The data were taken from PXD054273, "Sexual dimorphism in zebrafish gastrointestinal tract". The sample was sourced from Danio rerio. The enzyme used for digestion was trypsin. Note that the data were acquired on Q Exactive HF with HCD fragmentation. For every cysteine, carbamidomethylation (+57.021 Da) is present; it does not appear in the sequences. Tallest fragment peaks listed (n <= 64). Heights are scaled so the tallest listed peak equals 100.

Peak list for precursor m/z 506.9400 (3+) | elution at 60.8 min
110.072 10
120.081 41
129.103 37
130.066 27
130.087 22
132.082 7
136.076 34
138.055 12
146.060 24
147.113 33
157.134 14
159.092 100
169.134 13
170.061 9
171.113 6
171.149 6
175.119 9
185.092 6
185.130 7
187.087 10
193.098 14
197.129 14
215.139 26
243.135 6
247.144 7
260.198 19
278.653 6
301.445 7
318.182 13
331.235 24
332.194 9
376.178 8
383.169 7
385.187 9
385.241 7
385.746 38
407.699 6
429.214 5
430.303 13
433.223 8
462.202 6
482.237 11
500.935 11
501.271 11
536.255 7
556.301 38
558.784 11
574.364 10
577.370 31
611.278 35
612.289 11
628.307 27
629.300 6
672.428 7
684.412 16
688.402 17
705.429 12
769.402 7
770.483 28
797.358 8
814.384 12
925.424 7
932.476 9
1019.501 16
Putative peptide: QDRVEWQFVALK 99%
Cleavages seen: 7 of 11; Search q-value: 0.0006; Species: Danio rerio; Observed mass: 1517.798 Da; Termini: one end was not made by the enzyme; Order not fixed by the main ion series: Q1-E5
Assignments:
110.072 10 unknown
120.081 41 imm(F)
129.103 37 y1-H2O+
130.066 27 unknown
130.087 22 y1-NH3+
132.082 7 unknown
136.076 34 unknown
138.055 12 unknown
146.060 24 unknown
147.113 33 y1+
157.134 14 AL-CO internal
159.092 100 imm(W)
169.134 13 unknown
170.061 9 unknown
171.113 6 VA internal
171.149 6 unknown
175.119 9 unknown
185.092 6 unknown
185.130 7 AL internal
187.087 10 unknown
193.098 14 unknown
197.129 14 unknown
215.139 26 unknown
243.135 6 unknown
247.144 7 FV internal
260.198 19 y2+
278.653 6 unknown
301.445 7 unknown
318.182 13 FVA internal
331.235 24 y3+
332.194 9 unknown
376.178 8 unknown
383.169 7 b3-NH3+
385.187 9 unknown
385.241 7 unknown
385.746 38 unknown
407.699 6 b6++
429.214 5 unknown
430.303 13 y4+
433.223 8 unknown
462.202 6 unknown
482.237 11 b4-NH3+
500.935 11 precursor-H2O+++
501.271 11 precursor-NH3+++
536.255 7 b8-H2O++
556.301 38 unknown
558.784 11 unknown
574.364 10 unknown
577.370 31 y5+
611.278 35 b5-NH3+
612.289 11 unknown
628.307 27 b5+
629.300 6 unknown
672.428 7 unknown
684.412 16 unknown
688.402 17 y6-NH3+
705.429 12 y6+
769.402 7 unknown
770.483 28 unknown
797.358 8 b6-NH3+
814.384 12 b6+
925.424 7 b7-NH3+
932.476 9 unknown
1019.501 16 unknown